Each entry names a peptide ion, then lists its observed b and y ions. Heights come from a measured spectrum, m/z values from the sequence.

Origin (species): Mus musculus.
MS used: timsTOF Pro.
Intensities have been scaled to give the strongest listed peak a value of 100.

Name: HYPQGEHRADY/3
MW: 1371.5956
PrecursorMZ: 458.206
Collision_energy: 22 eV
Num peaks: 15
301.130 60 b(2)
331.156 75 y(5)++
398.182 69 b(3)
424.188 7 y(7)++
488.218 30 y(8)++
524.246 33 y(4)
536.744 100 y(9)++
583.262 75 b(5)
618.276 93 y(10)++
661.305 40 y(5)
712.305 33 b(6)
790.348 53 y(6)
847.369 34 y(7)
849.364 38 b(7)
975.428 39 y(8)

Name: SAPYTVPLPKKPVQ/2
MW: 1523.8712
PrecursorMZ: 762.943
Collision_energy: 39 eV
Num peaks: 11
343.198 88 y(3)
419.193 12 b(4)
471.293 83 y(4)
520.240 88 b(5)
599.388 100 y(5)
619.309 78 b(6)
696.440 64 y(6)
716.361 32 b(7)
809.524 29 y(7)
906.577 71 y(8)
1005.646 54 y(9)

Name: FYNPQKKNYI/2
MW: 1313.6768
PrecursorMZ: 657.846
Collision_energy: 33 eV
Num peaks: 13
295.165 70 y(2)
311.139 88 b(2)
409.208 12 y(3)
425.182 100 b(3)
537.303 72 y(4)
650.293 52 b(5)
665.398 50 y(5)
778.388 57 b(6)
793.457 45 y(6)
890.509 57 y(7)
906.483 50 b(7)
1004.552 38 y(8)
1020.526 57 b(8)

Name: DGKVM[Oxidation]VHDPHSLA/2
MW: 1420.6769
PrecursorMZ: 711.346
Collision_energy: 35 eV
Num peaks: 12
301.151 17 b(3)
400.219 27 b(4)
427.230 13 y(4)
524.283 100 y(5)
547.254 18 b(5)
639.310 23 y(6)
646.323 11 b(6)
776.369 15 y(7)
783.382 23 b(7)
875.437 20 y(8)
898.409 58 b(8)
1022.472 17 y(9)

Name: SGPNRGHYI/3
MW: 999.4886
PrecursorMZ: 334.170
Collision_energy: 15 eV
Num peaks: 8
295.165 34 y(2)
323.177 100 y(5)++
380.198 65 y(6)++
428.725 55 y(7)++
457.236 71 y(8)++
569.279 16 b(6)
706.338 34 b(7)
759.390 14 y(6)

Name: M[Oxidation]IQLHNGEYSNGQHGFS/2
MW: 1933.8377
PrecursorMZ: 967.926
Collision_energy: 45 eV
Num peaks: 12
389.185 100 b(3)
447.199 74 y(4)
502.269 12 b(4)
575.257 37 y(5)
632.279 71 y(6)
639.328 47 b(5)
746.322 79 y(7)
753.371 51 b(6)
833.354 41 y(8)
939.435 78 b(8)
996.417 47 y(9)
1102.499 84 b(9)

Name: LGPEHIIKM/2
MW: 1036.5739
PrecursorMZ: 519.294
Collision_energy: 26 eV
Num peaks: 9
391.237 46 y(3)
504.321 50 y(4)
534.267 93 b(5)
641.380 79 y(5)
647.351 74 b(6)
760.435 81 b(7)
770.423 34 y(6)
867.476 22 y(7)
924.497 100 y(8)

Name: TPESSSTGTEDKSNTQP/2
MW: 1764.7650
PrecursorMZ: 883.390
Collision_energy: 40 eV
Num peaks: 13
328.150 52 b(3)
415.182 74 b(4)
502.214 80 b(5)
589.246 61 b(6)
674.347 41 y(6)
690.294 77 b(7)
747.316 77 b(8)
789.374 100 y(7)
848.363 15 b(9)
918.416 85 y(8)
977.406 80 b(10)
1076.485 48 y(10)
1092.433 54 b(11)

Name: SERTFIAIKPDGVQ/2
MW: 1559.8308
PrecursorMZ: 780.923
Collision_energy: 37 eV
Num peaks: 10
474.231 52 b(4)
515.246 54 y(5)
621.299 65 b(5)
643.341 100 y(6)
734.383 22 b(6)
756.425 44 y(7)
805.420 22 b(7)
827.462 43 y(8)
918.504 46 b(8)
1046.599 45 b(9)

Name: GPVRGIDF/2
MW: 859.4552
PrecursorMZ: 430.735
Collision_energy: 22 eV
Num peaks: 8
394.197 18 y(3)
410.251 35 b(4)
467.272 19 b(5)
580.357 76 b(6)
607.320 27 y(5)
695.383 100 b(7)
706.388 50 y(6)
803.441 17 y(7)

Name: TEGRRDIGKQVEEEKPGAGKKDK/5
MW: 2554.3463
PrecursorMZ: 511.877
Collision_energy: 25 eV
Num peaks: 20
352.208 44 y(7)++
358.178 100 b(6)++
390.235 76 y(3)
400.735 89 y(8)++
507.278 53 b(9)++
518.330 50 y(4)
529.304 32 y(10)++
571.307 39 b(10)++
575.351 23 y(5)
593.825 93 y(11)++
620.841 41 b(11)++
646.388 34 y(6)
658.346 48 y(12)++
703.410 42 y(7)
707.880 60 y(13)++
749.884 25 b(13)++
800.462 66 y(8)
814.405 41 b(14)++
864.468 31 y(16)++
885.454 62 b(8)